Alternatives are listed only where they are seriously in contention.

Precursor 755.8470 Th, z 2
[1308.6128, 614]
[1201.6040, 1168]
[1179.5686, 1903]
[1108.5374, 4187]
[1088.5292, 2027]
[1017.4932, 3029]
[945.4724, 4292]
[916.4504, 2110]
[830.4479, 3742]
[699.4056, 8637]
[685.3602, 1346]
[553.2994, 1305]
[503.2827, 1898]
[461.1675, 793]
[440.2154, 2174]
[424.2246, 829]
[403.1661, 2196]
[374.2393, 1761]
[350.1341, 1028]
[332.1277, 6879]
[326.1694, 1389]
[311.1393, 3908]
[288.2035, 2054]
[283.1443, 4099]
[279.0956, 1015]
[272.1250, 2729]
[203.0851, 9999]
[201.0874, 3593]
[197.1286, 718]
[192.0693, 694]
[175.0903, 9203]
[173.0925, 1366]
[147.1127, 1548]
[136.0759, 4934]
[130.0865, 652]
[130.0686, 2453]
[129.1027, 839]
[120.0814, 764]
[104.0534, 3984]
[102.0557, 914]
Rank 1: MAEAYN(deam)MPVENIK, 0.99
Molecular formula: C65H103N15O22S2 | Monoisotopic mass: 1509.6844 Da | Explained intensity: 77% | Bonds covered: 9 of 12 | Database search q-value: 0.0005 | Measured neutral mass: 1509.679 Da | Order taken from the database: M1-A2, P8-V9, N11-I12
Fragment annotation: 102.06: E immonium, 104.05: M immonium, 129.10: y1-H2O, 130.09: y1-NH3, 136.08: Y immonium, 147.11: y1, 173.09: int AE-CO, 175.09: a2, 197.13: int PV, 201.09: int AE, 203.09: b2, 272.13: int AEA, 279.10: int YN(deam), 326.17: int PVE, 332.13: b3, 350.13: int AYN(deam), 374.24: y3, 403.17: b4, 440.22: int PVEN, 503.28: y4, 553.30: int PVENI, 699.41: y6, 830.45: y7, 945.47: y8, 1108.54: y9, 1179.57: y10, 1308.61: y11

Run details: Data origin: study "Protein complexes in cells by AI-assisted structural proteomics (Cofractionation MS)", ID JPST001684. The sample under study is from Bacillus subtilis subsp. subtilis str. 168. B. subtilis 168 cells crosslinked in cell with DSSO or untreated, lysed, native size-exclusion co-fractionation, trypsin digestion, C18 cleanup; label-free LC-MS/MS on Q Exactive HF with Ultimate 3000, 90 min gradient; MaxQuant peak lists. Recorded for this sample: strain: 168. Digestion enzyme: trypsin.